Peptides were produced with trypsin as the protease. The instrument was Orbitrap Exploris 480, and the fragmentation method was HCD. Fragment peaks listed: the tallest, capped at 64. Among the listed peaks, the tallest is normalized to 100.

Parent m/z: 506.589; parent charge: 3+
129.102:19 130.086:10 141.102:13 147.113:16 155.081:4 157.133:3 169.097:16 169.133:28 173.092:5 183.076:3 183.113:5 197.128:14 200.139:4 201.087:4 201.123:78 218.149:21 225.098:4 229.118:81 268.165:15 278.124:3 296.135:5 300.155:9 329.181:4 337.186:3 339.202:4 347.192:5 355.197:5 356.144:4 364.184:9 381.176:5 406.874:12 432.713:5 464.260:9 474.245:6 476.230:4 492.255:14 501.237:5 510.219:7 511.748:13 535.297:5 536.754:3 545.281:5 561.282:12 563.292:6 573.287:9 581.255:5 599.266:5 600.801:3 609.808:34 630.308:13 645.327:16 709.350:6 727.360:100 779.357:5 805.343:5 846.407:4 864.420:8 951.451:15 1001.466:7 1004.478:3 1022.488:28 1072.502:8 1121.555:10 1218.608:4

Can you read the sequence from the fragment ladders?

A neutral mass of 1516.745 Da follows from the precursor at m/z 506.589 with charge 3+.

Take water plus a proton (19.018) as the start and read the y series from the C-terminus:
y1 147.113: +128.095 = K
y2 218.149: +71.036 = A
y3 347.192: +129.043 = E
y4 476.230: +129.038 = E
y5 573.287: +97.057 = P
y6 630.308: +57.021 = G
y7 727.360: +97.052 = P
y8 864.420: +137.060 = H
y9 951.451: +87.031 = S
y10 1022.488: +71.037 = A
y11 1121.555: +99.067 = V
y12 1218.608: +97.053 = P
Final y -> MH+: 299.14 = maybe L/I + W; order not shown

b series | from N-terminus | start H+ (1.007):
b2 229.118: +228.111 = maybe D + L/I, or E + V, or M + P; order not shown
b3 300.155: +71.037 = A

These steps get as far as {228.111}APVASHPGPEEAK, leaving the gaps open.

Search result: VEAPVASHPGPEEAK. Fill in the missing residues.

- VE: calculated 228.111, observed 228.111
Peptide mass: 1516.752 Da (calculated).

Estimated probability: 0.99
Explained peaks:
m/z 727.360: y7
m/z 229.118: b2
m/z 201.123: a2
m/z 609.808: y12++
m/z 1022.488: y10
m/z 169.133: PV-CO internal
m/z 218.149: y2
m/z 129.102: y1-H2O
m/z 645.327: y13++
m/z 147.113: y1
m/z 169.097: AP internal
m/z 268.165: APV internal
m/z 951.451: y9
m/z 197.128: PV internal
m/z 492.255: PVASH internal
m/z 630.308: y6
m/z 141.102: AP-CO internal
m/z 511.748: y10++
m/z 561.282: y11++
m/z 406.874: y12+++
m/z 1121.555: y11
m/z 130.086: y1-NH3
m/z 364.184: y7++
m/z 573.287: y5
m/z 300.155: b3
m/z 864.420: y8
m/z 510.219: PGPEE internal
m/z 709.350: y7-H2O
m/z 173.092: EA-CO internal
m/z 432.713: y8++
m/z 381.176: PGPE internal
m/z 347.192: y3
m/z 355.197: PVAS internal
m/z 581.255: PGPEEA internal
m/z 296.135: ASH internal
m/z 339.202: APVA internal
m/z 1218.608: y12
m/z 225.098: SH internal
m/z 846.407: y8-H2O
m/z 329.181: y3-H2O
m/z 155.081: PG internal
m/z 200.139: y2-H2O
m/z 476.230: y4
m/z 356.144: PEE internal
m/z 201.087: EA internal
m/z 183.076: EA-H2O internal
m/z 600.801: y12-H2O++
m/z 278.124: ASH-H2O internal
m/z 1004.478: y10-H2O